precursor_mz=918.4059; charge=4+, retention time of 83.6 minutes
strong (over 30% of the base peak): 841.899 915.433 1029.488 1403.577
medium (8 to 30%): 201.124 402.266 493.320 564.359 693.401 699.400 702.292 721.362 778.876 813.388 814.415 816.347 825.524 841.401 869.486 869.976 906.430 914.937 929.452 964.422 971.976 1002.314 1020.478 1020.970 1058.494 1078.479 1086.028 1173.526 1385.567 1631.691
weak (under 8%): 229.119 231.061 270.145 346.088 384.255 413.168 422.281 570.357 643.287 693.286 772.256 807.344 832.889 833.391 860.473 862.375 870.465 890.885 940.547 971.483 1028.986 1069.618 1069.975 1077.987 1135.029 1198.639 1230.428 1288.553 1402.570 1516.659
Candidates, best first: no confident match
Precursor neutral mass: 3669.594 Da

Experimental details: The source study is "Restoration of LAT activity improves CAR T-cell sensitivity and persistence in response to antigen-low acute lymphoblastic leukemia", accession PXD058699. The sample was obtained from Homo sapiens. Experimental condition: strain: Jurkat (CD22BBz CAR clone) co-incubated with NALM6; material: cells; time: 15 min co-incubation; extract: phosphopeptides (TiO2 and Fe-NTA enrichment); fraction: high pH fraction 11. Proteolysis was carried out with trypsin. MS/MS on Q Exactive HF-X, fragmentation by HCD.